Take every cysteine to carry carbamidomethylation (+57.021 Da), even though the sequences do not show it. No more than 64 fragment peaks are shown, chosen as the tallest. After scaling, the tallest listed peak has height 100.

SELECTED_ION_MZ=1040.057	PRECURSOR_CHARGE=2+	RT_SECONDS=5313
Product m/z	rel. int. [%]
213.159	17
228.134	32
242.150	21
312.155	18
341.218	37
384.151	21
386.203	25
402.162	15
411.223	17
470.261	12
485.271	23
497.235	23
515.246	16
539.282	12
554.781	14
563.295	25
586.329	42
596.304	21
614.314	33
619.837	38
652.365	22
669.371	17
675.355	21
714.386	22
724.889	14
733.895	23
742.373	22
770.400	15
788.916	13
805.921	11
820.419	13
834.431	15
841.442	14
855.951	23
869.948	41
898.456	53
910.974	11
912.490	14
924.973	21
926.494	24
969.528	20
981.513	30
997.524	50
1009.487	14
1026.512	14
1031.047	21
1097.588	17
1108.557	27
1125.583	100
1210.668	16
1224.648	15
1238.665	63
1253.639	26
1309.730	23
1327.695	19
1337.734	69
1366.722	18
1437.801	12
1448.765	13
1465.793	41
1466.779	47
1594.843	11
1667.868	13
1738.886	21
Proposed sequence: unidentified
Measured neutral mass: 2078.099 Da

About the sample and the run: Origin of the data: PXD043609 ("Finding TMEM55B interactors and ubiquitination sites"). Species sampled: Homo sapiens. Conditions of this sample: strain: U2OS; material: cells; genotype: overexpression of TMEM55B-GFP; extract: GFP immunoprecipitation, gel bands. Digestion: trypsin. The mass spectrometer used was Orbitrap Fusion Lumos, with HCD as the fragmentation method.